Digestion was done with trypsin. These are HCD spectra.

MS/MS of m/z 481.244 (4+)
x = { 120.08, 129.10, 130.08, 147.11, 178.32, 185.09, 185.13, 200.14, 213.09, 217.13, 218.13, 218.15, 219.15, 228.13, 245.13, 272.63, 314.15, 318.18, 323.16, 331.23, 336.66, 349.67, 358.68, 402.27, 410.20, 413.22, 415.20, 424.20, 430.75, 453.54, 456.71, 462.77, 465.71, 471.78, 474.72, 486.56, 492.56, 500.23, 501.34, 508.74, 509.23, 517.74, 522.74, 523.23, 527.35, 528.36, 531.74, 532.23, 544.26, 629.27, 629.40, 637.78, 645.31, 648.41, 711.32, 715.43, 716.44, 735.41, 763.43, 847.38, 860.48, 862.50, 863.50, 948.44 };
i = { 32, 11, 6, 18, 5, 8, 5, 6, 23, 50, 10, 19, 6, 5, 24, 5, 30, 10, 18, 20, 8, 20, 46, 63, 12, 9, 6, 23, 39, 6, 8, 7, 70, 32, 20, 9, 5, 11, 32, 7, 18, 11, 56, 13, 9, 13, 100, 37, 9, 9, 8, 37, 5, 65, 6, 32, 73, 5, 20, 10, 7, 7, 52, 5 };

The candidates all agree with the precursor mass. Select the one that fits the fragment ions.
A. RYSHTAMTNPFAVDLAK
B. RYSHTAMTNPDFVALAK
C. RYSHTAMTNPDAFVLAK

Answer: B

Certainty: 0.99
Explained peaks: 120.08 = imm F | 129.10 = y1-H2O | 130.08 = y1-NH3 | 147.11 = y1 | 185.09 = internal-PD-CO | 185.13 = internal-AL | 200.14 = y2-H2O | 213.09 = internal-PD | 218.15 = y2 | 272.63 = b4++ | 314.15 = b5-H2O++ | 318.18 = internal-FVA | 323.16 = b5++ | 331.23 = y3 | 349.67 = b6-H2O++ | 358.68 = b6++ | 402.27 = y4 | 415.20 = b7-H2O++ | 424.20 = b7++ | 430.75 = y8++ | 465.71 = b8-H2O++ | 474.72 = b8++ | 501.34 = y5 | 522.74 = b9-H2O++ | 523.23 = b9-NH3++ | 531.74 = b9++ | 544.26 = b4 | 629.27 = b11-NH3++ | 637.78 = b11++ | 645.31 = b5 | 648.41 = y6 | 711.32 = b12++ | 763.43 = y7 | 847.38 = b7 | 860.48 = y8 | 948.44 = b8